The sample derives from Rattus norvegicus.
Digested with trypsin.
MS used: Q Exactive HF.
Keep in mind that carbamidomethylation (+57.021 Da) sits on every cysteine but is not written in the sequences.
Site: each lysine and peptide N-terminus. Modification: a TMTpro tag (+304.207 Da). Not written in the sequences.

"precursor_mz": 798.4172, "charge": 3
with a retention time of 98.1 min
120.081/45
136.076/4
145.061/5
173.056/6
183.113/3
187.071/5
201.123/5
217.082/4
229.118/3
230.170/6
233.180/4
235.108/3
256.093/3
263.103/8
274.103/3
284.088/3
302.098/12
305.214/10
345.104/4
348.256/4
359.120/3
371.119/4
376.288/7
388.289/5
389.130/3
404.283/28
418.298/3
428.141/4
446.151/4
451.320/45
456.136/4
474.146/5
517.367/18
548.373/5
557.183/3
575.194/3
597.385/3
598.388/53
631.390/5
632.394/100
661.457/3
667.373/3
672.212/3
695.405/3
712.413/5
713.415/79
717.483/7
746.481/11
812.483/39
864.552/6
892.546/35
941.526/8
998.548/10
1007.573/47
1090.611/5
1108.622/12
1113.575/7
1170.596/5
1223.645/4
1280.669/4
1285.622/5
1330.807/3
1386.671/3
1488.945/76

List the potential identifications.
1) VIDIFDTDGN(deam)GEVDFK, 99%

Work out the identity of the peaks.
120.08,imm. F
145.06,int(DG-CO)
173.06,int(DG)
187.07,int(GE)
201.12,int(ID-CO)
217.08,int(DT)
229.12,int(ID)
235.11,int(FD-CO)
256.09,int(TDG-H2O)
263.10,int(FD)
274.10,int(TDG)
284.09,int(N(deam)GE-H2O)
302.10,int(N(deam)GE)
305.21,tag ion
345.10,int(DGN(deam)G)
359.12,int(GN(deam)GE)
376.29,a1
389.13,int(DTDG)
404.28,b1
451.32,y1
517.37,b2
598.39,y2
632.39,b3
695.41,y3-H2O
713.42,y3
812.48,y4
864.55,a5
892.55,b5
941.53,y5
998.55,y6
1007.57,b6
1090.61,b7-H2O
1108.62,b7
1113.58,y7
1170.60,y8
1223.65,b8
1280.67,b9
1285.62,y9
1386.67,y10